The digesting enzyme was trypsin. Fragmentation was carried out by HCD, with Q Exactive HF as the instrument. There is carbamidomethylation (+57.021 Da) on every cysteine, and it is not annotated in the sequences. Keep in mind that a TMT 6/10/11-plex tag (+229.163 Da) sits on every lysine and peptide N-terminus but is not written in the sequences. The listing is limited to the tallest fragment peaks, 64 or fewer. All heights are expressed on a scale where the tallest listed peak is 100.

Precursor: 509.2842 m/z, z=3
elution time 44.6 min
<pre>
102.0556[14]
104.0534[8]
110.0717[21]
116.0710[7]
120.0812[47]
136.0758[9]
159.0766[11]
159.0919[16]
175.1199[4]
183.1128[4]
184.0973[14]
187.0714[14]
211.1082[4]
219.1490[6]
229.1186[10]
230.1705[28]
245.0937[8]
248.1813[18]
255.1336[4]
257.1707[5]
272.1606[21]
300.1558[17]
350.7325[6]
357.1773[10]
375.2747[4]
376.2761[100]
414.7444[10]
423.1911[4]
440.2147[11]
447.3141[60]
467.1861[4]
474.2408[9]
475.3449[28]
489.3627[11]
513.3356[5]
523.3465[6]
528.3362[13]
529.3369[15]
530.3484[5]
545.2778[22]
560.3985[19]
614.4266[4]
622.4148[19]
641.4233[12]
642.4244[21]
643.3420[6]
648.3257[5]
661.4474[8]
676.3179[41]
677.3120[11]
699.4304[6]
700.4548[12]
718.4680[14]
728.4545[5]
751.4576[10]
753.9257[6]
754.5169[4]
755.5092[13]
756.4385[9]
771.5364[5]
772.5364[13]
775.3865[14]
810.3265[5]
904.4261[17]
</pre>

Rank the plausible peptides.
EDAMVEFVK
Certainty: near certain

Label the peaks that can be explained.
376.28 -> y1, 120.08 -> imm(F), 676.32 -> b4, 475.34 -> y2, 230.17 -> whole tag, 545.28 -> b3, 622.41 -> y3, 904.43 -> b6, 102.06 -> imm(E), 775.39 -> b5, 751.46 -> y4, 474.24 -> b2, 104.05 -> imm(M), 648.33 -> a4